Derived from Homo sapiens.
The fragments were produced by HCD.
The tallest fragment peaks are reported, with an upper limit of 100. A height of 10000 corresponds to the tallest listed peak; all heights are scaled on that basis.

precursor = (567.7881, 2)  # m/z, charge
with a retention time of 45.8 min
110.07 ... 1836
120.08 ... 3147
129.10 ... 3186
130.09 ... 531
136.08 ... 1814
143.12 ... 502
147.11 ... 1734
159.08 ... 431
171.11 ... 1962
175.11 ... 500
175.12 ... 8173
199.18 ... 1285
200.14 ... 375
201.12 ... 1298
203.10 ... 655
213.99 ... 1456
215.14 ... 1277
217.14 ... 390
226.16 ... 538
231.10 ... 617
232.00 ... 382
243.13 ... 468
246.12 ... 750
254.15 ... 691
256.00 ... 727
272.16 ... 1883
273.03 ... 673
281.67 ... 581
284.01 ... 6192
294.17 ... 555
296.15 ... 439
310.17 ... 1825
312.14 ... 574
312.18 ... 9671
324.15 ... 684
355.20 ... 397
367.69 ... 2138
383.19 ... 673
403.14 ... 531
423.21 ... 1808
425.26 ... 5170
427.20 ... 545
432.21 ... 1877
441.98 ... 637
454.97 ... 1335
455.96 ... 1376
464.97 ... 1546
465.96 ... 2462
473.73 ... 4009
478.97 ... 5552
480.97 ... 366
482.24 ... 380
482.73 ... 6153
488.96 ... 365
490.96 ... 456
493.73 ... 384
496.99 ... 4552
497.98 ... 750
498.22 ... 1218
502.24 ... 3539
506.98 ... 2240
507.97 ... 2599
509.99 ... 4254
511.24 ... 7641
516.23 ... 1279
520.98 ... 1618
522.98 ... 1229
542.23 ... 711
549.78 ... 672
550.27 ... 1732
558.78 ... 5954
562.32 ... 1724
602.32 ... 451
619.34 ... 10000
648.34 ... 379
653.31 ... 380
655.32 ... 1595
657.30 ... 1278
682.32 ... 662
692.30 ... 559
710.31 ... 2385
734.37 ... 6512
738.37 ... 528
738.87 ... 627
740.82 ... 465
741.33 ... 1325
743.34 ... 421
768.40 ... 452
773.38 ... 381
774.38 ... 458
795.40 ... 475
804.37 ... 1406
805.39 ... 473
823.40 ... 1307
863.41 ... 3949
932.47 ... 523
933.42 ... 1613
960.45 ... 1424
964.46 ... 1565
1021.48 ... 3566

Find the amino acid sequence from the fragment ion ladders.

Charge 2+ and m/z 567.7881 put the neutral mass of the precursor at 1133.562 Da.

y series, read from the C-terminus, beginning at water plus a proton (19.018):
y1 175.12: +156.10 = R
y2 312.18: +137.06 = H
y3 425.26: +113.08 = L/I
y4 562.32: +137.06 = H
y5 619.34: +57.02 = G
y6 734.37: +115.03 = D
y7 863.41: +129.04 = E
y8 964.46: +101.05 = T
y9 1021.48: +57.02 = G
Gap between the last y ion and the whole peptide (MH+): 113.09 = L/I

b ions: N-terminus first, starting mass one proton (1.007):
b2 171.11: +170.10 = possibly A + V, or G + L/I (order not shown)
b3 272.16: +101.05 = T
b5 516.23: +244.07 = possibly D + E, or M(+15.99) + P (order not shown)
b7 710.31: +194.08 = possibly G + H (order not shown)
b8 823.40: +113.09 = L/I
b9 960.45: +137.05 = H
Last b -> MH+ - H2O (whole peptide): 156.11 = R

The peptide comes out as LGTEDGHLHR, calculated mass 1133.558 Da. The mass differences alone cannot distinguish L from I.

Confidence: 99%
Assignments:
  110.07 H immonium
  143.12 a(2)
  159.08 internal GT
  171.11 b(2)
  175.12 y(1)
  203.10 internal TE-CO
  231.10 internal TE
  254.15 b(3)-H2O
  272.16 b(3)
  294.17 y(2)-H2O
  310.17 y(5)++
  312.18 y(2)
  367.69 y(6)++
  383.19 b(4)-H2O
  403.14 internal GTED
  423.21 y(7)-H2O++
  425.26 y(3)
  432.21 y(7)++
  473.73 y(8)-H2O++
  482.73 y(8)++
  498.22 b(5)-H2O
  502.24 y(9)-H2O++
  511.24 y(9)++
  516.23 b(5)
  558.78 precursor-H2O++
  562.32 y(4)
  602.32 y(5)-NH3
  619.34 y(5)
  682.32 a(7)
  692.30 b(7)-H2O
  710.31 b(7)
  734.37 y(6)
  795.40 a(8)
  805.39 b(8)-H2O
  823.40 b(8)
  863.41 y(7)
  960.45 b(9)
  964.46 y(8)
  1021.48 y(9)